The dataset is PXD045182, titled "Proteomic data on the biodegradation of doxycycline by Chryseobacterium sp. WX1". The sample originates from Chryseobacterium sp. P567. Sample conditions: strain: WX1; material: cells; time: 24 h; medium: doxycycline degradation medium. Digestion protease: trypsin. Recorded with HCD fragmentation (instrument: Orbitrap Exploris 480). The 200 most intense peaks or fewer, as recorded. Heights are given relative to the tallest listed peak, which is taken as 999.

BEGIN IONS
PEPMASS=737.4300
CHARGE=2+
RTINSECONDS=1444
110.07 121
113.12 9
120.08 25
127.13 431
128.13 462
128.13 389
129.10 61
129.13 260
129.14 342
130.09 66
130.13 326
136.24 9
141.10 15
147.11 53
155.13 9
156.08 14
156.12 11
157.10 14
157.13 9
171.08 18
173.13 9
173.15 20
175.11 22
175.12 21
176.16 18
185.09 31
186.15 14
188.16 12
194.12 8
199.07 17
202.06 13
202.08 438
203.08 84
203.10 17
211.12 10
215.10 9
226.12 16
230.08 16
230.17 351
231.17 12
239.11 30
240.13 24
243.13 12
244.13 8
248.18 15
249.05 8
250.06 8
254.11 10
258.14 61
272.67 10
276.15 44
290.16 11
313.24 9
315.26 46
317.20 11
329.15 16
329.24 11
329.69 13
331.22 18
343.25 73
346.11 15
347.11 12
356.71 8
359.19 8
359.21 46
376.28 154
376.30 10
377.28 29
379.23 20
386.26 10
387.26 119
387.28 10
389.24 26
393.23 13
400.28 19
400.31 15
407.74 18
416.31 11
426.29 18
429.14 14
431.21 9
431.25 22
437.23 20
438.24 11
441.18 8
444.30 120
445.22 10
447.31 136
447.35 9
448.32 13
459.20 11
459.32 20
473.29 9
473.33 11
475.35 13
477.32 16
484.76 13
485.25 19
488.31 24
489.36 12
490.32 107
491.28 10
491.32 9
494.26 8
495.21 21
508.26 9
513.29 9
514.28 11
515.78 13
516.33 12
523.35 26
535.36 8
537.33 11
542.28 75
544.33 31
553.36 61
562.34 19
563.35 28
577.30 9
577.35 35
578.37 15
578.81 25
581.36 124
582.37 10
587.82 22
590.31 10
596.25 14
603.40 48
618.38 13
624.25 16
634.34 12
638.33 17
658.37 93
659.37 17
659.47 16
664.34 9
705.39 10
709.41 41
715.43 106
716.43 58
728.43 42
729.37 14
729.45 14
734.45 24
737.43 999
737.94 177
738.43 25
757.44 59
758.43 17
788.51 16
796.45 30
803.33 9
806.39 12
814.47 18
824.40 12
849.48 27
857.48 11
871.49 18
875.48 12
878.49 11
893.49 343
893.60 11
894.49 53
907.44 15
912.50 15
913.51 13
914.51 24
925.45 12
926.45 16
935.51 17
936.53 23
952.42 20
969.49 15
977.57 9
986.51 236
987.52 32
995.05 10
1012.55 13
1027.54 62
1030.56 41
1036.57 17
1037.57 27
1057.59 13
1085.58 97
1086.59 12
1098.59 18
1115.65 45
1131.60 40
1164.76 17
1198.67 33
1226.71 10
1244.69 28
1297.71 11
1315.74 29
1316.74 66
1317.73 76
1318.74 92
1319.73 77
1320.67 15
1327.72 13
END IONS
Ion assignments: 376.28 y1 +K[TMT6plex], 447.31 y2 +A, 562.34 y3 +D, 709.41 y4 +F, 796.45 y5 +S, 893.49 y6 +P, 1030.56 y7 +H, 515.78 y7 2+, 1131.60 y8 +T, 343.25 b1 +[TMT6plex]-L, 444.30 b2 +T, 581.36 b3 +H, 912.50 b6 +PSF, 1027.54 b7 +D, 514.28 b7 2+, 544.33 y3-H2O, 875.48 y6-H2O, 1012.55 y7-H2O, 426.29 b2-H2O, 563.35 b3-H2O, 315.26 a1, 416.31 a2, 553.36 a3, 728.43 parent-H2O 2+, 737.43 parent 2+, 110.07 imm H, 120.08 imm F, 230.17 tag ion, 127.13 tag reporter, 128.13 tag reporter, 128.13 tag reporter, 129.13 tag reporter, 129.14 tag reporter, 130.13 tag reporter, 231.17 tag ion isotope, 377.28 y1 isotope, 448.32 y2 isotope, 582.37 b3 isotope, 894.49 y6 isotope, 913.51 b6 isotope
Best hit: [TMT6plex]-LTHPSFDAK[TMT6plex]
Est. probability: 99%
Modifications: a TMT 6/10/11-plex tag on the N-terminus and a TMT 6/10/11-plex tag on K9
Formula: C62[13C]8H110N14[15N]2O18
Precursor error: +4.2 ppm
Share of listed intensity explained: 55%
Cleavages seen: 8 of 8
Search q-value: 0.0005
Order taken from the database: none